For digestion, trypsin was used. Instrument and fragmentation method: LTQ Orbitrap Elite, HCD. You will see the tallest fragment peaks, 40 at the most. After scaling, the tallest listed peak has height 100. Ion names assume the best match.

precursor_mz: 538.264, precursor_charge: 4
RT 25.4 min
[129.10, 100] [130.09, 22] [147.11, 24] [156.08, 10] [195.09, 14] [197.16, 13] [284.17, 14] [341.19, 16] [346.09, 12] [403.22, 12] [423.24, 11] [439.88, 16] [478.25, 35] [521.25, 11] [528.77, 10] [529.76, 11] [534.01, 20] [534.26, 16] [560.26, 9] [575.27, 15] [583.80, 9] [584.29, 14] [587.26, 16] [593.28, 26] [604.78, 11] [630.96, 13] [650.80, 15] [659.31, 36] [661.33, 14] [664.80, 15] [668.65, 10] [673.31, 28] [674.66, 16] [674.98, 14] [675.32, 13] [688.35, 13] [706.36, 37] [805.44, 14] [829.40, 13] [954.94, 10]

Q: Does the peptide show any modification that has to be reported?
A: No, none to report.

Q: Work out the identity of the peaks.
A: 147.11: y1, 284.17: y2, 341.19: y3, 478.25: y4, 593.28: y5, 706.36: y6, 805.44: y7, 403.22: y7++, 528.77: y10++, 661.33: y12++, 954.94: y17++, 674.66: y18+++, 587.26: b5, 829.40: b7, 604.78: b11++, 673.31: b12++, 668.65: b18+++, 129.10: y1-H2O, 130.09: y1-NH3, 575.27: y5-H2O, 688.35: y6-H2O, 583.80: y11-H2O++, 584.29: y11-NH3++, 664.80: b12-NH3++, 534.01: precursor-NH3++++, 195.09: int GH, 346.09: int DDD, 534.26: precursor-NH3++++ iso1

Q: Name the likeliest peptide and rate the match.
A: KLDDDLEHQGGHVLDHGHK
Estimated confidence: 0.99

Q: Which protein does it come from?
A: Kininogen-1 (KNG1, P01042), residues 478 to 496.